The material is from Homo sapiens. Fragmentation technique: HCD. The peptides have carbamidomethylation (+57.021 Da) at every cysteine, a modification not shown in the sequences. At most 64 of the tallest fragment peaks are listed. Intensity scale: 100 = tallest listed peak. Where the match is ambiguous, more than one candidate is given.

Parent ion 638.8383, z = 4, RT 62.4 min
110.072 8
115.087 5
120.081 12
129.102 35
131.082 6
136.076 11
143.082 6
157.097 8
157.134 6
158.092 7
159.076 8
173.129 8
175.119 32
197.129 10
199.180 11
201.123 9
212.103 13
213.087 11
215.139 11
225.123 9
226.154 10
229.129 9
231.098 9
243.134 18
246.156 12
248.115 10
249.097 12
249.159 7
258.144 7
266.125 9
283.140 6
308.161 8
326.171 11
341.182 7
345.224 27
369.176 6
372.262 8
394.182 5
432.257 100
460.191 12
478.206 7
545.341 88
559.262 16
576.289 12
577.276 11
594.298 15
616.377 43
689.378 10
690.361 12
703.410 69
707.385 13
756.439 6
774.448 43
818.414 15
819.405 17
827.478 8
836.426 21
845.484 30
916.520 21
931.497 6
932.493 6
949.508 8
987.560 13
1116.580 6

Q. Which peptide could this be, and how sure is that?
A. QHQTVLELTETGVEAAAASAISVAR
Assignment confidence: confident, 99%
Competing matches: none

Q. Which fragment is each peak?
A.
m/z 432.257: y4
m/z 545.341: y5
m/z 703.410: y7
m/z 616.377: y6
m/z 774.448: y8
m/z 129.102: int GV-CO
m/z 175.119: y1
m/z 845.484: y9
m/z 345.224: y3
m/z 836.426: b7
m/z 916.520: y10
m/z 243.134: int LE
m/z 819.405: b7-NH3
m/z 818.414: b7-H2O
m/z 594.298: b5
m/z 987.560: y11
m/z 707.385: b6
m/z 246.156: y2
m/z 576.289: b5-H2O
m/z 249.097: b2-NH3
m/z 690.361: b6-NH3
m/z 213.087: int TE-H2O
m/z 215.139: int LT
m/z 577.276: b5-NH3
m/z 689.378: b6-H2O
m/z 197.129: int LT-H2O
m/z 231.098: int TE
m/z 266.125: b2
m/z 201.123: int TV
m/z 225.123: int LE-H2O
m/z 229.129: y2-NH3
m/z 157.097: int GV
m/z 949.508: b8
m/z 159.076: int TG
m/z 110.072: immonium H
m/z 173.129: int TV-CO
m/z 827.478: y9-H2O
m/z 258.144: int TGV
m/z 158.092: y1-NH3
m/z 478.206: b4-NH3
m/z 131.082: int TG-CO
m/z 143.082: int AA
m/z 932.493: b8-H2O isotope
m/z 931.497: b8-H2O
m/z 756.439: y8-H2O
m/z 394.182: b3
m/z 115.087: int AA-CO

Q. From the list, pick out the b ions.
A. b2, b3, b5, b6, b7 and b8.